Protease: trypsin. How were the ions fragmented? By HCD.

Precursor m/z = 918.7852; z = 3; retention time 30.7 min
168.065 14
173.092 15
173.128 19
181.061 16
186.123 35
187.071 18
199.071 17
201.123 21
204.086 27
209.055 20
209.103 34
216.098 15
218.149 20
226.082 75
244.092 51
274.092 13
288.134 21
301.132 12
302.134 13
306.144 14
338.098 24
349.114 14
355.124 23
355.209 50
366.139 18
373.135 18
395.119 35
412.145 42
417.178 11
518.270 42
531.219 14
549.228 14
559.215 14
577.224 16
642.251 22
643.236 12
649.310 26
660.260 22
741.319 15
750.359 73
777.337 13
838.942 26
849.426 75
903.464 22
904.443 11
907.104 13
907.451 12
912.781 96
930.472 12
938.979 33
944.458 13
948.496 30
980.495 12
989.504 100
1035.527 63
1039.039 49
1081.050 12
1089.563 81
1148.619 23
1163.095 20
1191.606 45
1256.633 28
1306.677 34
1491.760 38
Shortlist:
  ENEGFTVTAEGKGQGTLSVVTMYHAK (prob. 99%)
Modifications: none
Molecular formula: C119H188N32O41S
Calculated monoisotopic mass: 2753.3330 Da
Neutral mass: 2753.334 Da
Residues the ladder does not order: E1-N2, G11-K12, G13-Q14, G15-T16, A25-K26
Fragment matches: 218.149: y2, 355.209: y3, 518.270: y4, 649.310: y5, 750.359: y6, 849.426: y7, 948.496: y8, 1035.527: y9, 1148.619: y10, 1306.677: y12, 1491.760: y14, 838.942: y16++, 903.464: y17++, 938.979: y18++, 989.504: y19++, 1039.039: y20++, 1089.563: y21++, 1163.095: y22++, 1191.606: y23++, 244.092: b2, 373.135: b3, 577.224: b5, 777.337: b7, 201.123: y2-NH3, 980.495: y19-H2O++, 1081.050: y21-NH3++, 226.082: b2-H2O, 355.124: b3-H2O, 412.145: b4-H2O, 559.215: b5-H2O, 660.260: b6-H2O, 944.458: b19-H2O++, 216.098: a2, 549.228: a5, 912.781: parent-H2O+++, 173.092: internal-TA, 186.123: internal-GK, 187.071: internal-EG, 209.103: internal-HA, 288.134: internal-GFT-H2O, 301.132: internal-YH, 302.134: internal-TAE, 306.144: internal-GFT